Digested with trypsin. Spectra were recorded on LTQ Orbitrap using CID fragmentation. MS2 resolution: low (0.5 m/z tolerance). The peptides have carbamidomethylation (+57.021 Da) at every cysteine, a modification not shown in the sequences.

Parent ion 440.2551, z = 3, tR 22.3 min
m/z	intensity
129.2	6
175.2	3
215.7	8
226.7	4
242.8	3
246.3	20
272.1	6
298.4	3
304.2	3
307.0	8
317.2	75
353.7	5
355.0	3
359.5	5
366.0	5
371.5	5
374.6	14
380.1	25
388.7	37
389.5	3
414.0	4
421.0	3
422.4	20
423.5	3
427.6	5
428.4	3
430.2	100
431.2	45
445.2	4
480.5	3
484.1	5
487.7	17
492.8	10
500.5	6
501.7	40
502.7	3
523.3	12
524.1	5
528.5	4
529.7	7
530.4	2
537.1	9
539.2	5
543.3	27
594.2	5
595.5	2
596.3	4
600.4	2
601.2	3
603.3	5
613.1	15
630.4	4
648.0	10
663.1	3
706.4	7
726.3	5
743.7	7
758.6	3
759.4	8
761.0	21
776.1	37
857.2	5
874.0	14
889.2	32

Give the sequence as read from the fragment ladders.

The neutral mass of the precursor (m/z 440.2551, 3+) is 1317.743 Da.

y ladder from the C-terminus, baseline water + proton = 19.018:
y1 175.2: +156.2 = R
y2 246.3: +71.1 = A
y3 317.2: +70.9 = A
y4 430.2: +113.0 = L/I
y5 543.3: +113.1 = L/I
y6 706.4: +163.1 = Y
From the last y ion to the whole peptide (MH+): 612.4 = a gap, not read here

Take a proton (1.007) as the start and read the b series from the N-terminus:
b ion 484.1: +483.1 = a gap, not read here
b ion 613.1: +129.0 = E
b ion 776.1: +163.0 = Y
b ion 889.2: +113.1 = L/I

That gives {483.1}EYLLAAR; these steps do not settle the rest. Each L may be isoleucine.

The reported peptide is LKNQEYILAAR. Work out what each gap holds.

LKNQ accounts for the 483.1 gap (calc. 483.281).
Calculated mass 1317.740 Da; observed 1317.743 Da.

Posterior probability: 99%
Matched peaks: 175.2 y(1) | 246.3 y(2) | 272.1 y(5)++ | 307.0 b(5)++ | 317.2 y(3) | 353.7 y(6)++ | 380.1 b(6)-NH3++ or b(6)-H2O++ | 388.7 b(6)++ | 430.2 y(4) | 445.2 b(7)++ | 484.1 b(4) | 492.8 b(8)-H2O++ | 501.7 b(8)++ | 537.1 b(9)++ | 539.2 y(9)++ | 543.3 y(5) | 603.3 y(10)++ | 613.1 b(5) | 706.4 y(6) | 776.1 b(6) | 889.2 b(7)